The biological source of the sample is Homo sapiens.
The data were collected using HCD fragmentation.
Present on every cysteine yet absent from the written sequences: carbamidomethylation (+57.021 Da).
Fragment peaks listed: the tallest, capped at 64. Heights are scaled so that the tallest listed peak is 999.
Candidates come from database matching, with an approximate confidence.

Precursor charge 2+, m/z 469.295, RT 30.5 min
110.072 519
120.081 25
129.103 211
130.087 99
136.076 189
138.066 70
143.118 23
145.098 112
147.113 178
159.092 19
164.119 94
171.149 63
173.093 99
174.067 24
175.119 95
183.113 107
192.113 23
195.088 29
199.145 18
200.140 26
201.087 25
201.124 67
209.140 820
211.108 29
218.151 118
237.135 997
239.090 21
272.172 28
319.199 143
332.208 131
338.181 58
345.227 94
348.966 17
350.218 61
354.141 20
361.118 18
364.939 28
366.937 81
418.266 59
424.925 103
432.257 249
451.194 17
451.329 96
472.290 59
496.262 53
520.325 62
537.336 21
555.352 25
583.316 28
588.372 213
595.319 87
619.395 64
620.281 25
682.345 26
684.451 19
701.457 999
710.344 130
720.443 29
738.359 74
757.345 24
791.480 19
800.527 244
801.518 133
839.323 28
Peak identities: 147.11 is y1 +K, 218.15 is y2 +A, 319.20 is y3 +T, 418.27 is y4 +V, 588.37 is y6 +GI, 701.46 is y7 +I, 800.53 is y8 +V, 237.14 is b2 +HV, 350.22 is b3 +I, 520.33 is b5 +GI, 619.40 is b6 +V, 720.44 is b7 +T, 791.48 is b8 +A, 129.10 is y1-H2O, 130.09 is y1-NH3, 200.14 is y2-H2O, 201.12 is y2-NH3, 332.21 is b3-H2O, 209.14 is a2, 145.10 is internal TA-CO, 173.09 is internal TA, 110.07 is imm. H
Best hit: HVIGIVTAK (99%)
Elemental formula: C43H76N12O11
Calculated mass: 936.5757 Da
Matched intensity: 69%
Protein match: Exosome complex component RRP40 (EXOSC3, Q9NQT5)
Residues: 116-124
Protein's organism: Homo sapiens